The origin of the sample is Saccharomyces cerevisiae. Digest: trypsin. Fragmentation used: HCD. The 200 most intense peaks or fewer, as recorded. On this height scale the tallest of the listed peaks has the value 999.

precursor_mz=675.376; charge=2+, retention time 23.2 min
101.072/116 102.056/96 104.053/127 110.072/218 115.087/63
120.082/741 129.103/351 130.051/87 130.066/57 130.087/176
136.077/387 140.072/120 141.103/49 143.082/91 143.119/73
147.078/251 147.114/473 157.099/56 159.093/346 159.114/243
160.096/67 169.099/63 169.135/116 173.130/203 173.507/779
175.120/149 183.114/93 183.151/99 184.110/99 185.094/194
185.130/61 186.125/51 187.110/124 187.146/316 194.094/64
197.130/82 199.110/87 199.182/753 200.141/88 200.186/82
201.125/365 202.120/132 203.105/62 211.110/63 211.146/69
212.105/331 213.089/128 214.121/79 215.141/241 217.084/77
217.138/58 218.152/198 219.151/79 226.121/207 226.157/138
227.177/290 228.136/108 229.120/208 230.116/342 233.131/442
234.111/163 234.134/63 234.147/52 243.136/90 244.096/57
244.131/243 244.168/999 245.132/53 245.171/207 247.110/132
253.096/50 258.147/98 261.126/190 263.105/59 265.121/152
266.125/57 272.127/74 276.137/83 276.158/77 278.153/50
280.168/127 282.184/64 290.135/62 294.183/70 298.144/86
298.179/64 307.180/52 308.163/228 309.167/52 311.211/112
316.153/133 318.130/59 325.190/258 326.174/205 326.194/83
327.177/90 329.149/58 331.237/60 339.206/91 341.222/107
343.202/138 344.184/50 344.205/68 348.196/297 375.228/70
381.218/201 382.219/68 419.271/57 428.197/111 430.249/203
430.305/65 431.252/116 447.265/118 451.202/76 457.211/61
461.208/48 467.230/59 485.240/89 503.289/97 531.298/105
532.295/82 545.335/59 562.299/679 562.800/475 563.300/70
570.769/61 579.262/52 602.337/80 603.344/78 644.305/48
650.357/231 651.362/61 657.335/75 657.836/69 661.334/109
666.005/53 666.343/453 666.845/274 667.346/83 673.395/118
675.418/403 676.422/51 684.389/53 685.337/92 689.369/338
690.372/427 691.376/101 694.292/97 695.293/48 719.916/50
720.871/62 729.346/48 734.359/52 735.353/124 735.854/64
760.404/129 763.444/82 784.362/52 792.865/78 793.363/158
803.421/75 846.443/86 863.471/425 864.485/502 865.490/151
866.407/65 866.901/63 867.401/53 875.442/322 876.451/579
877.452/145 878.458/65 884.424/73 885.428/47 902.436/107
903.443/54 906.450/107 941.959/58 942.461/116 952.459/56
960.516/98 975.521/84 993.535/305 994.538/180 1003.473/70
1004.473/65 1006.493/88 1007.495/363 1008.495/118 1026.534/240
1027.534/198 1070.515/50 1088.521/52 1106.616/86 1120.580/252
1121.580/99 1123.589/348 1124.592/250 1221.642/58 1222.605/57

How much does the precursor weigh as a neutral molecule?
Multiplying (m/z − 1.00728) by 2 gives a neutral mass of 1348.737 Da.

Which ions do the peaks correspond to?
101.07 is Q immonium, 102.06 is E immonium, 115.09 is a2, 120.08 is F immonium, 129.10 is y1-H2O, 130.09 is y1-NH3, 143.08 is b2, 147.11 is y1, 226.12 is b3-H2O, 244.13 is b3, 245.13 is b3 iso1, 258.15 is y2-H2O, 276.16 is y2, 339.21 is b4-H2O, 375.23 is y3, 503.29 is y4, 650.36 is y5, 651.36 is y5 iso1, 763.44 is y6, 864.49 is y7, 865.49 is y7 iso1, 975.52 is b9, 993.54 is y8, 994.54 is y8 iso1, 1106.62 is y9

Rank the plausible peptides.
AATLETIFQVEK
Probability correct: 99%

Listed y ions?
y1, y2, y3, y4, y5, y6, y7, y8 and y9.

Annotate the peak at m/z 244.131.
m/z: 244.131 | Ion: b3 | Description: the first 3 residues (AAT), charge 1+